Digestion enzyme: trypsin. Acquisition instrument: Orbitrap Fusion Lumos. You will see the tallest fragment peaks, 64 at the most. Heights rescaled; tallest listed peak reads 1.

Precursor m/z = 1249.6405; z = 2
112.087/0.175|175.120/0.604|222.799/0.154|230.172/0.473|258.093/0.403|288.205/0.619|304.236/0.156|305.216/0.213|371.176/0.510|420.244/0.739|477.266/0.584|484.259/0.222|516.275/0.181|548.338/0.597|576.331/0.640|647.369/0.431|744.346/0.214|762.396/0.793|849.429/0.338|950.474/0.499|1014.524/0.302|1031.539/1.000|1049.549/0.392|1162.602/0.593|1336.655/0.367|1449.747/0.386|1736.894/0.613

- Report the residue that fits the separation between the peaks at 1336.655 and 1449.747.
  The spacing of 113.092 matches leucine or isoleucine (L/I), whose residue mass is 113.084.

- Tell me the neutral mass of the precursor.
  Multiplying (m/z − 1.00728) by 2 gives a neutral mass of 2497.266 Da.

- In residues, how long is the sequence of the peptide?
  Peptide length = 20 residues.

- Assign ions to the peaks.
  112.087 is imm. R-NH3, 175.120 is y_1, 258.093 is internal-PC(cam), 288.205 is y_2, 305.216 is whole tag, 371.176 is internal-PC(cam)L, 420.244 is b_1, 477.266 is b_2, 484.259 is internal-PC(cam)LL, 548.338 is a_3, 576.331 is b_3, 647.369 is b_4, 744.346 is internal-PC(cam)LLME, 762.396 is b_5, 849.429 is b_6, 950.474 is b_7, 1014.524 is y_8-NH3, 1031.539 is y_8, 1049.549 is b_8, 1162.602 is y_9, 1336.655 is y_11, 1449.747 is y_12, 1736.894 is y_15

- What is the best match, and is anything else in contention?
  {"(tmtpro)-DGVADSTVLSSMPC(cam)LLMELR": "near certain, 99%"}

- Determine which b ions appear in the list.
  b1, b2, b3, b4, b5, b6, b7 and b8.

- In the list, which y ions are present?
  y1, y2, y8, y9, y11, y12 and y15.

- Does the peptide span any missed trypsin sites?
  The peptide contains none.

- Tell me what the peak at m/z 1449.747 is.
  For m/z 1449.747, the assignment is y_12: the last 12 residues (LSSMPCLLMELR), charge 1+.